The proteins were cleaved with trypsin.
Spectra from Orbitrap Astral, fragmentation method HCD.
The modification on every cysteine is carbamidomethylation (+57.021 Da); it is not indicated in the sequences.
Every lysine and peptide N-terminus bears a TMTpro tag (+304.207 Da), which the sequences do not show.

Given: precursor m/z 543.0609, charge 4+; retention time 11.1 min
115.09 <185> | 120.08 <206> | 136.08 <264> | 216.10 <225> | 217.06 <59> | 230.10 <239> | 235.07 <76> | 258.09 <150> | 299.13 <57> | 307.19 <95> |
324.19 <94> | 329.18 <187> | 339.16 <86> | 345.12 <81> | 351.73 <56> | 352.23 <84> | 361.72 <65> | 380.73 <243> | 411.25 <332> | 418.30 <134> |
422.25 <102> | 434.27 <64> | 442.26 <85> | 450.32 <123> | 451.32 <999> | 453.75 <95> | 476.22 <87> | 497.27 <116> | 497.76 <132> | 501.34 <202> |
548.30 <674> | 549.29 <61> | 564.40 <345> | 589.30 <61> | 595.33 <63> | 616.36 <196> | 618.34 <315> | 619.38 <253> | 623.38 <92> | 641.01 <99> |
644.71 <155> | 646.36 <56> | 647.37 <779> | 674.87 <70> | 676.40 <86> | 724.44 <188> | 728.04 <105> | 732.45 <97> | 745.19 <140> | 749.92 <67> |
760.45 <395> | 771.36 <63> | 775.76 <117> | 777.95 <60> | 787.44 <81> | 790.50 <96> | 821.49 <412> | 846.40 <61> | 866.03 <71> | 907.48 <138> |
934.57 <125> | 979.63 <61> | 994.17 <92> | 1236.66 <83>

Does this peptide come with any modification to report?
Modified: yes (oxidation on M5).

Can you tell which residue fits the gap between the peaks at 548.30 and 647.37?
It works out to 99.07, which fits valine (V) (residue mass 99.07).

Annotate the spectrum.
y1 +K 451.32, y2 +I 564.40, y3 +C 724.44, y4 +P 821.49, y4++ 411.25, y5 +L 934.57, b2 +EN 548.30, b3 +V 647.37, b4 +I 760.45, b5 +M(ox) 907.48, a3 619.38, a4 732.45, internal SQ 216.10, internal M(ox)S-H2O 217.06, internal PC-CO 230.10, internal M(ox)S 235.07, internal PC 258.09, internal SQI 329.18, internal SQIL 442.26, internal IM(ox)SQ 476.22

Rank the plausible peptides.
1. ENVIM(ox)SQILPCIK | 99%

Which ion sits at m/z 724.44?
That's y3 at m/z 724.44, in other words the last 3 residues (CIK), charge 1+.

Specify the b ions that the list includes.
b2, b3, b4 and b5.

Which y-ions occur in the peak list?
y1, y2, y3, y4 and y5.